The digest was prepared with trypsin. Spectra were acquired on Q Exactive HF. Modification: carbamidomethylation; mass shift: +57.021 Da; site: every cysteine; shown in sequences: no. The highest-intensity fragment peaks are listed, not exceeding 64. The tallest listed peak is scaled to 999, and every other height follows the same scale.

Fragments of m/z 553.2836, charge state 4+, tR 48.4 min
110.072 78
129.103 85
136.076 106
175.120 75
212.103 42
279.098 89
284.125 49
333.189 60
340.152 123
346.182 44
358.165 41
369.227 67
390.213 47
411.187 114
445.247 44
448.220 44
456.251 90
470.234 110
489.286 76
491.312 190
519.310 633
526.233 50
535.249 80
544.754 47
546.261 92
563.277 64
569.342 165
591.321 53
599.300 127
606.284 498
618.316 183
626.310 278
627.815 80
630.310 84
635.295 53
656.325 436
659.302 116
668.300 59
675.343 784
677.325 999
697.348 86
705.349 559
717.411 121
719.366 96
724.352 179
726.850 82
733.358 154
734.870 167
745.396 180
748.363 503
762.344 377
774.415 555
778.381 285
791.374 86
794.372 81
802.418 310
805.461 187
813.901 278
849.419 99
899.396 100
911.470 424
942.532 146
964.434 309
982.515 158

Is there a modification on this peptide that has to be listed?
No modification to report.

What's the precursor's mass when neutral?
2209.105 Da = 4 × (m/z − 1.00728).

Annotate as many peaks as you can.
H immonium	110.072
y1	175.120
internal GPG	212.103
internal PEG	284.125
y4	390.213
y15^3	470.234
y5	489.286
a5	491.312
b5	519.310
y12^2	599.300
b13-17^2	606.284
y6	618.316
y13^2	627.815
y14^2	656.325
y7	675.343
a7	717.411
y16-18^2	724.352
y16^2	733.358
b7	745.396
y8	774.415
b8	802.418
y9	911.470
y10	982.515

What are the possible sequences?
{"RPPPAPEGPGGSQAHVGEVSAGR": 0.99}